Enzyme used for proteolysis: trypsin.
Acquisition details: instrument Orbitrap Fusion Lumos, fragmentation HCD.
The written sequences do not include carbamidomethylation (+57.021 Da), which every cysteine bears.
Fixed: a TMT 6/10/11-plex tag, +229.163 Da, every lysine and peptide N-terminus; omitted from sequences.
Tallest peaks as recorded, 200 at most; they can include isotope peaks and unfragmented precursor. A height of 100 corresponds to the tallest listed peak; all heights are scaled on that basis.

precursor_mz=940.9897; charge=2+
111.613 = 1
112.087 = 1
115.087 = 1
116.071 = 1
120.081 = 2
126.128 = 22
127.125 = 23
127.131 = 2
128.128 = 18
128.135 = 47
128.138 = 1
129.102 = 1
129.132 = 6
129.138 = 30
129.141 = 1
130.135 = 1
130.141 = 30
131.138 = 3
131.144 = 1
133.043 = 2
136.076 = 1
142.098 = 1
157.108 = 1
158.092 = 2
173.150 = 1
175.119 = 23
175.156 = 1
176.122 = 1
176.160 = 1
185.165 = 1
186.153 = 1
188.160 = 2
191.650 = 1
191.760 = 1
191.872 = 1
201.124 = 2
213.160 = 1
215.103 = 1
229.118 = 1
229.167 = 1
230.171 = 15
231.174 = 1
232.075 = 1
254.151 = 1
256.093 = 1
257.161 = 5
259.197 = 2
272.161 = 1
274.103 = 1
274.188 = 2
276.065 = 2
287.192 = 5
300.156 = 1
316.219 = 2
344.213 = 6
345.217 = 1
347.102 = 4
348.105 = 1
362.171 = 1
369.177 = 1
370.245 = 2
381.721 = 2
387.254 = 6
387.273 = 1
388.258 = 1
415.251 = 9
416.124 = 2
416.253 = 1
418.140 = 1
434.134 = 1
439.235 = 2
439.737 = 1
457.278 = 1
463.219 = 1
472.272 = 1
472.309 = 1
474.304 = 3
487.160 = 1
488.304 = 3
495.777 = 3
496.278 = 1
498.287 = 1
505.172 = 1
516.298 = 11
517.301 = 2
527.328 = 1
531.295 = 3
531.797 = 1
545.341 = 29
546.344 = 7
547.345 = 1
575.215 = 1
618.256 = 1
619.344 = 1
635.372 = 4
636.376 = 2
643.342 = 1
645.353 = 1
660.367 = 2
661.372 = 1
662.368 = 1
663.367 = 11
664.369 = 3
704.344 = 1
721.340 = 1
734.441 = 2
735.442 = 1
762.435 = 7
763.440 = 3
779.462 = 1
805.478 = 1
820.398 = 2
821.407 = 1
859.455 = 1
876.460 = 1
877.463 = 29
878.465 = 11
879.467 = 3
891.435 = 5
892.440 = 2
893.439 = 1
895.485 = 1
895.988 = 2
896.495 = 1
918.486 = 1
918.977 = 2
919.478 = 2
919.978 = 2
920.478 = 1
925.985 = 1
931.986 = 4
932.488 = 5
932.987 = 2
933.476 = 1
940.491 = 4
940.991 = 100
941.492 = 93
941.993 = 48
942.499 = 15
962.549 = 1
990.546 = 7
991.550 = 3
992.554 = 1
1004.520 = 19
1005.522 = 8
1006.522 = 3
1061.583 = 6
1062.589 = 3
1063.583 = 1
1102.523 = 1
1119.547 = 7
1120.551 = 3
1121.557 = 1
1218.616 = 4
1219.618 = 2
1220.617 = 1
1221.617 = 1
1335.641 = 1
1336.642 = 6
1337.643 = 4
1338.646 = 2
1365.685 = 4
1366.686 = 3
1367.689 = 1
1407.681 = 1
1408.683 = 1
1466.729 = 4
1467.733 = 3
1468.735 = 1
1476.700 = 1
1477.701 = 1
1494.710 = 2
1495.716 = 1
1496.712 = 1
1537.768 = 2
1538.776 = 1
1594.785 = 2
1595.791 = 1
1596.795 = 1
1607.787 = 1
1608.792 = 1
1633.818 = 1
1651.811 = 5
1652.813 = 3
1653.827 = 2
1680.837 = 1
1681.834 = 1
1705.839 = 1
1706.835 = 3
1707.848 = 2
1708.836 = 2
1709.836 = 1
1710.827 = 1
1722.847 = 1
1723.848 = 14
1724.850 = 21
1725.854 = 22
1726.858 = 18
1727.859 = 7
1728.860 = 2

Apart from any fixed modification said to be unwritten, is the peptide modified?
No, there is none to report.

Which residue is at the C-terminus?
Arginine [R].

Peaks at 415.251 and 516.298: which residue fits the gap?
The residue mass of threonine (T) is 101.048, which matches the gap of 101.047.

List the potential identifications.
GGATFVDIACDASLVR, 0.99

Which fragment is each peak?
112.087 -> immonium R-NH3, 120.081 -> immonium F, 126.128 -> reporter, 127.125 -> reporter, 127.131 -> reporter, 128.128 -> reporter, 128.135 -> reporter, 128.138 -> reporter, 129.132 -> reporter, 129.138 -> reporter, 129.141 -> reporter, 130.135 -> reporter, 130.141 -> reporter, 131.138 -> reporter, 131.144 -> reporter, 133.043 -> immonium C(cam), 157.108 -> y1-H2O+, 158.092 -> y1-NH3+, 175.119 -> y1+, 176.122 -> y1+ isotope, 185.165 -> int LV-CO, 201.124 -> int SL, 213.160 -> int LV, 215.103 -> int VD, 229.118 -> int DI, 230.171 -> intact tag, 231.174 -> intact tag isotope, 232.075 -> int AC, 254.151 -> int ASL-H2O, 256.093 -> int DAS-H2O, 257.161 -> y2-NH3+, 259.197 -> a1+, 272.161 -> int ASL, 274.103 -> int DAS, 274.188 -> y2+, 276.065 -> int CD, 287.192 -> b1+, 300.156 -> int DIA, 316.219 -> a2+, 344.213 -> b2+, 345.217 -> b2+ isotope, 347.102 -> int ACD, 348.105 -> int ACD isotope, 362.171 -> int FVD, 370.245 -> y3-NH3+, 387.254 -> a3+, 387.273 -> y3+, 388.258 -> a3+ isotope, 415.251 -> b3+, 416.253 -> b3+ isotope, 418.140 -> int ACDA, 434.134 -> int CDAS, 457.278 -> y4-NH3+, 463.219 -> int TFVD, 474.304 -> y4+, 488.304 -> a4+, 498.287 -> b4-H2O+, 516.298 -> b4+, 517.301 -> b4+ isotope, 527.328 -> y5-H2O+, 545.341 -> y5+, 546.344 -> y5+ isotope, 547.345 -> y5+ 2nd isotope, 635.372 -> a5+, 636.376 -> a5+ isotope, 643.342 -> y6-NH3+, 645.353 -> b5-H2O+, 660.367 -> y6+, 661.372 -> y6+ isotope, 663.367 -> b5+, 664.369 -> b5+ isotope, 734.441 -> a6+, 735.442 -> a6+ isotope, 762.435 -> b6+, 763.440 -> b6+ isotope, 820.398 -> y7+, 821.407 -> y7+ isotope, 859.455 -> b7-H2O+, 877.463 -> b7+, 878.465 -> b7+ isotope, 879.467 -> b7+ 2nd isotope, 891.435 -> y8+, 892.440 -> y8+ isotope, 893.439 -> y8+ 2nd isotope, 931.986 -> p-H2O++, 932.488 -> p-H2O++ isotope, 932.987 -> p-H2O++ 2nd isotope, 933.476 -> p-H2O++ 3rd isotope, 940.991 -> p++, 941.492 -> p++ isotope, 941.993 -> p++ 2nd isotope, 942.499 -> p++ 3rd isotope, 962.549 -> a8+, 990.546 -> b8+, 991.550 -> b8+ isotope, 992.554 -> b8+ 2nd isotope, 1004.520 -> y9+, 1005.522 -> y9+ isotope, 1006.522 -> y9+ 2nd isotope, 1061.583 -> b9+, 1062.589 -> b9+ isotope, 1063.583 -> b9+ 2nd isotope, 1102.523 -> y10-NH3+, 1119.547 -> y10+, 1120.551 -> y10+ isotope, 1121.557 -> y10+ 2nd isotope, 1218.616 -> y11+, 1219.618 -> y11+ isotope, 1220.617 -> y11+ 2nd isotope, 1221.617 -> y11+ 3rd isotope, 1336.642 -> b11+, 1337.643 -> b11+ isotope, 1338.646 -> b11+ 2nd isotope, 1365.685 -> y12+, 1366.686 -> y12+ isotope, 1367.689 -> y12+ 2nd isotope, 1407.681 -> b12+, 1408.683 -> b12+ isotope, 1466.729 -> y13+, 1467.733 -> y13+ isotope, 1468.735 -> y13+ 2nd isotope, 1476.700 -> b13-H2O+, 1477.701 -> b13-H2O+ isotope, 1494.710 -> b13+, 1495.716 -> b13+ isotope, 1496.712 -> b13+ 2nd isotope, 1537.768 -> y14+, 1538.776 -> y14+ isotope, 1594.785 -> y15+, 1595.791 -> y15+ isotope, 1596.795 -> y15+ 2nd isotope, 1607.787 -> b14+, 1608.792 -> b14+ isotope

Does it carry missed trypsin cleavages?
None were missed.

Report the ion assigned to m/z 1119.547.
m/z 1119.547, ion y10+, the last 10 residues (DIACDASLVR), charge 1+.